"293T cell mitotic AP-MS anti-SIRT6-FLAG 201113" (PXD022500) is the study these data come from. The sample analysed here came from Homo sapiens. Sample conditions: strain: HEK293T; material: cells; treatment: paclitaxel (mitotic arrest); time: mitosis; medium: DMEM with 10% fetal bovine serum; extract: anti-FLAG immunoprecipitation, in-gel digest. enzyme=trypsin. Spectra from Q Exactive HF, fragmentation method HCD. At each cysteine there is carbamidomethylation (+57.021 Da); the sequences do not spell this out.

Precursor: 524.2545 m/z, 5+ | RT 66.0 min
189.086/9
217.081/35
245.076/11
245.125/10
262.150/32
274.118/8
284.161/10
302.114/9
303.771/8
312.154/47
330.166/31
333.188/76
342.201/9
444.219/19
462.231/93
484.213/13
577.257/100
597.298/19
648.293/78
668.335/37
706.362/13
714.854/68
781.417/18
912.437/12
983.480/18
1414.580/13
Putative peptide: DTILDWEDSLPDRDLALADEASR at M+1 - high
Modified residues: none
Molecular formula: C111H174N30O43
Calculated monoisotopic mass: 2615.2351 Da
Intensity explained: 88%
Backbone bonds with an ion: 8 of 22
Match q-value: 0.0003
Protein: NAD-dependent protein deacylase sirtuin-6 (SIRT6, Q8N6T7)
Taxon: Homo sapiens
Neutral mass: 2616.236 Da (M+1 peak)
Fragment annotation:
m/z 262.150: y2+
m/z 333.188: y3+
m/z 462.231: y4+
m/z 577.257: y5+
m/z 648.293: y6+
m/z 714.854: y13++
m/z 217.081: b2+
m/z 330.166: b3+
m/z 245.125: y2-NH3+
m/z 444.219: y4-H2O+
m/z 312.154: b3-H2O+
m/z 189.086: a2+
m/z 245.076: internal ED
m/z 274.118: internal DW-CO
m/z 302.114: internal DW
m/z 342.201: internal ILD
m/z 484.213: internal PDRD
m/z 597.298: internal PDRDL
m/z 668.335: internal PDRDLA